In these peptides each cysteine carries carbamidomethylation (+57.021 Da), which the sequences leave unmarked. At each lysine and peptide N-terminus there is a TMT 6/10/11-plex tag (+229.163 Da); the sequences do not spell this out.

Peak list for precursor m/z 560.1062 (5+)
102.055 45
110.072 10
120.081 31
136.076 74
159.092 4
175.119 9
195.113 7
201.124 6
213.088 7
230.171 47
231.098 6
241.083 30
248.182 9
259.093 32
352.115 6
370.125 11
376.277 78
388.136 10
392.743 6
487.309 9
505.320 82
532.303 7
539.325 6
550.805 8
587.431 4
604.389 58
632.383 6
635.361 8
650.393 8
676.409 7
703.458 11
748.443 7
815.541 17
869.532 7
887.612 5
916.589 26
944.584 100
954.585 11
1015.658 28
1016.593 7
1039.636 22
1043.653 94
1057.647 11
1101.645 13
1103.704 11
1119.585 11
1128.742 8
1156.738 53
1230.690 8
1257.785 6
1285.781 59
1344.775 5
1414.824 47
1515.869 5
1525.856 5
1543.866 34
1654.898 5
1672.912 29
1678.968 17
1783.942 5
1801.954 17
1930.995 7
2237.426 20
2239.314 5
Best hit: KVEEVLEEEEEEYVVEK (0.99)
Elemental formula: C116[13C]12H205N22[15N]3O43
Precursor error: +0.3 ppm
Cleavages seen: 15 of 16
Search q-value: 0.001
Source protein: Chromobox protein homolog 1 (CBX1, P83916)
Position in protein: 9-25
Order taken from the database: V2-E3
Annotation: b4 (944.584); b5 (1043.653); y2 (505.320); y1 (376.277); imm. Y (136.076); b7 (1285.781); y3 (604.389); b6 (1156.738); b8 (1414.824); intact tag (230.171); imm. E (102.055); b9 (1543.866); int. EE (259.093); int. EE-18 (241.083); b10 (1672.912); a5 (1015.658); a4 (916.589); b11 (1801.954); b3 (815.541); int. EEE-18 (370.125); y4 (703.458); int. EEE (388.136); y2-18 (487.309); a6 (1128.742); b12 (1930.995); a7 (1257.785); int. EE-28 (231.098); b9-18 (1525.856); b11-18 (1783.942); a9 (1515.869); b10-18 (1654.898); b1 (587.431)

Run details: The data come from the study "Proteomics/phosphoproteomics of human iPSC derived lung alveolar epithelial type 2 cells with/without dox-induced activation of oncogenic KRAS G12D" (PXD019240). The sample comes from Homo sapiens. Sample conditions: strain: iPSC line with NKX2-1 GFP and SFTPC tdTomato reporters; material: iPSC-derived alveolar epithelial type 2 cells; genotype: doxycycline-inducible KRAS G12D in AAVS1; extract: whole proteome; tmt mix: doxycycline vs vehicle. Cleaved with trypsin. These spectra were measured on Q Exactive HF-X. The peak lists were processed by MaxQuant, which moves fragments of known charge to their 1+ m/z.